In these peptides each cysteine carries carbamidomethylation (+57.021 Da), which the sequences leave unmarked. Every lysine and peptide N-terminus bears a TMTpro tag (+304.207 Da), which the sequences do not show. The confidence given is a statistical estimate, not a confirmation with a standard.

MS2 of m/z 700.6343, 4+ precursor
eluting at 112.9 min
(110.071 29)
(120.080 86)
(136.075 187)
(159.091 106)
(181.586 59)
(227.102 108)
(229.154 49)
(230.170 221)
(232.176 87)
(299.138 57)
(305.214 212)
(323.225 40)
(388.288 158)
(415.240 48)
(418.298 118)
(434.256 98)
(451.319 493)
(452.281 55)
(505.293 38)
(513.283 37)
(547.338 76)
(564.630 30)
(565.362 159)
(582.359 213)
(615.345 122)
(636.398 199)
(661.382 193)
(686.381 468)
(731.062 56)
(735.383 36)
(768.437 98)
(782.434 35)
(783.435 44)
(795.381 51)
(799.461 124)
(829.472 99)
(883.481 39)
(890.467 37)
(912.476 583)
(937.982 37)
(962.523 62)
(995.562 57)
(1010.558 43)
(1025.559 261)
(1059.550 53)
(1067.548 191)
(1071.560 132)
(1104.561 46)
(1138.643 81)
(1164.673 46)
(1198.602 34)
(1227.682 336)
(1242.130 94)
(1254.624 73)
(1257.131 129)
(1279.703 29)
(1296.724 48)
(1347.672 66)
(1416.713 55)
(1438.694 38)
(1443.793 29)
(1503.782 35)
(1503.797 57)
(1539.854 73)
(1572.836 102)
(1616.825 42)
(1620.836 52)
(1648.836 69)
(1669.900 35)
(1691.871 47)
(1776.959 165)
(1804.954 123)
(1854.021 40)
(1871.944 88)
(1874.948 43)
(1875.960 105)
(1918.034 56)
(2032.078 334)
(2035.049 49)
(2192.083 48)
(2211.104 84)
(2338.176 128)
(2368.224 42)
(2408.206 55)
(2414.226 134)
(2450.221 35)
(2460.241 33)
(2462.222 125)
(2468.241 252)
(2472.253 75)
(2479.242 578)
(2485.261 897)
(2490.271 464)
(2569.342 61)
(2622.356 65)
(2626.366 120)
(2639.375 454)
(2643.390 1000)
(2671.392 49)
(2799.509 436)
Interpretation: not identified
Observed mass: 2798.508 Da

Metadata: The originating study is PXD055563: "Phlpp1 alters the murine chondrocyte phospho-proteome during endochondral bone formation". Species sampled: Mus musculus. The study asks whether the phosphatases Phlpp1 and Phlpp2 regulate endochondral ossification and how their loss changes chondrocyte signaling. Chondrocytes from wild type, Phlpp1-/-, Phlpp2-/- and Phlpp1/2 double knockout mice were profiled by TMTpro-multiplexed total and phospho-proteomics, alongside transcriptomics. Conditions of this sample: material: chondrocytes; extract: total protein (unenriched); fraction: 09. Proteolysis was carried out with trypsin. Analysis was carried out on Orbitrap Fusion Lumos.